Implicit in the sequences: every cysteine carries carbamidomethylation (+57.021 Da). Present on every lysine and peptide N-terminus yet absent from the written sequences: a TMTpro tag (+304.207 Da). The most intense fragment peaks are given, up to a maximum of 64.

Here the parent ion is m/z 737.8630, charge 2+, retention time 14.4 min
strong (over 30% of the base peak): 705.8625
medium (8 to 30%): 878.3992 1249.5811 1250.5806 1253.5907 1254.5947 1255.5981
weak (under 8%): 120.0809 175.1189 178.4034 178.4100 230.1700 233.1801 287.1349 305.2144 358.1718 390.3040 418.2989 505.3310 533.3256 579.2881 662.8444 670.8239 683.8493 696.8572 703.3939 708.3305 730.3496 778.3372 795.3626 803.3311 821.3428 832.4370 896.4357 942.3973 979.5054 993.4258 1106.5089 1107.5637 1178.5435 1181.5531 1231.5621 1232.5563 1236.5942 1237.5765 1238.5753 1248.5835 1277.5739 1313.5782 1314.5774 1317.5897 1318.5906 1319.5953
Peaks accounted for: 120.0809 [imm. F], 175.1189 [y1], 287.1349 [y2-NH3], 305.2144 [whole tag], 390.3040 [a1], 418.2989 [b1], 505.3310 [a2], 533.3256 [b2], 579.2881 [y4], 703.3939 [b4-CH4SO], 705.8625 [p-CH4SO++], 708.3305 [y5], 778.3372 [y6-NH3], 795.3626 [y6], 832.4370 [b5-CH4SO], 878.3992 [y7-CH4SO], 896.4357 [b5], 942.3973 [y7], 979.5054 [b6-CH4SO], 993.4258 [y8-CH4SO], 1107.5637 [b7-CH4SO]
Interpretation: LDM[+15.9949]SEFQER, 90%
PTMs: oxidation on M3 | Chemical formula: C56[13C]7H100N14[15N]2O22S | Precursor mass error: +1.4 ppm | Intensity explained: 56% | Bonds covered: 6 of 8 | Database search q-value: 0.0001 | Protein: Mitochondrial disaggregase (CLPB, Q9H078) | Location: 409-417 | Protein's organism: Homo sapiens | Precursor neutral mass: 1473.711 Da | Order not shown by the fragments: F6-E8

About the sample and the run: Species sampled: Homo sapiens. enzyme=trypsin. Note that the data were acquired on Orbitrap Fusion Lumos with HCD fragmentation.